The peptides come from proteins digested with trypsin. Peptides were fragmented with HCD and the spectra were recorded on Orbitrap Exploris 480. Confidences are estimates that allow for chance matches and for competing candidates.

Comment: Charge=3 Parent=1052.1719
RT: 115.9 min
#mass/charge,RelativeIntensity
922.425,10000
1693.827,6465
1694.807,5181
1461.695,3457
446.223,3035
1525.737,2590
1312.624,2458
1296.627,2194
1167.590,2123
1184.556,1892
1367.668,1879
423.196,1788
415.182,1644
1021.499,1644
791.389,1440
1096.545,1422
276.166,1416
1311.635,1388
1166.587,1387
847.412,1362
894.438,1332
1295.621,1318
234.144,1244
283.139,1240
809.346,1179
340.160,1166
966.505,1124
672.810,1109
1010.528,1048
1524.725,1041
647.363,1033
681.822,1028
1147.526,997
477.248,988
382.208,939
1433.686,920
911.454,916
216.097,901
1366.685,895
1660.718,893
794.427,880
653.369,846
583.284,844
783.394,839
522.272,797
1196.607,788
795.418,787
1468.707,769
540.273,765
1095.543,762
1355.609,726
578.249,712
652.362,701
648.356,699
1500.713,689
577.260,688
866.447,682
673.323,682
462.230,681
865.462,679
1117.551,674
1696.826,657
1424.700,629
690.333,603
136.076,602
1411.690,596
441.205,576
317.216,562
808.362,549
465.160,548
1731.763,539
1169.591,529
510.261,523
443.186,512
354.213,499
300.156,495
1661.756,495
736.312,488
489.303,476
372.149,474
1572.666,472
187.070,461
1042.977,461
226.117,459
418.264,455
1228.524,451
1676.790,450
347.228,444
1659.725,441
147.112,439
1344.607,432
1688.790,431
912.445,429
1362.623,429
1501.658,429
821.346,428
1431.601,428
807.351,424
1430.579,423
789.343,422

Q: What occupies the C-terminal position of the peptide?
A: It is arginine (R).

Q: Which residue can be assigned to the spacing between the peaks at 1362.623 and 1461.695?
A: For a gap of 99.072, the match is valine (V), with residue mass 99.068.

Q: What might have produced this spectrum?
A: GDRDTTYLPGANTVPANVQYVMTLDADTR
Match probability: 0.99

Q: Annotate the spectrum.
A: 136.08 is Imm-Y | 187.07 is int DA | 226.12 is int PGA | 276.17 is y2 | 283.14 is int PAN | 300.16 is int LDA | 340.16 is int PGAN | 382.21 is int VPAN | 415.18 is int LDAD | 462.23 is y4 | 577.26 is y5 | 672.81 is b13-H2O²⁺ | 673.32 is y6-NH3 | 681.82 is b13²⁺ | 690.33 is y6 | 791.39 is y7 | 809.35 is b7 | 847.41 is y15²⁺ | 922.43 is b8 | 1021.50 is y9 | 1147.53 is b11 | 1184.56 is y10 | 1296.63 is y24-H2O²⁺ | 1312.62 is y11 | 1344.61 is b13-H2O | 1362.62 is b13 | 1411.69 is y12 | 1461.70 is b14 | 1525.74 is y13 | 1676.79 is y15-NH3 | 1693.83 is y15
Probable co-eluting peptide: SQGEFDHGAGELSDAASALDWVQSLHPDSK [z=3] - 147.11 is y1 | 216.10 is b2 | 234.14 is y2 | 446.22 is y4 | 583.28 is y5 | 783.39 is y7 | 911.45 is y8 | 1010.53 is y9 | 1196.61 is y10 | 1228.52 is b12 | 1311.64 is y11 | 1430.58 is b14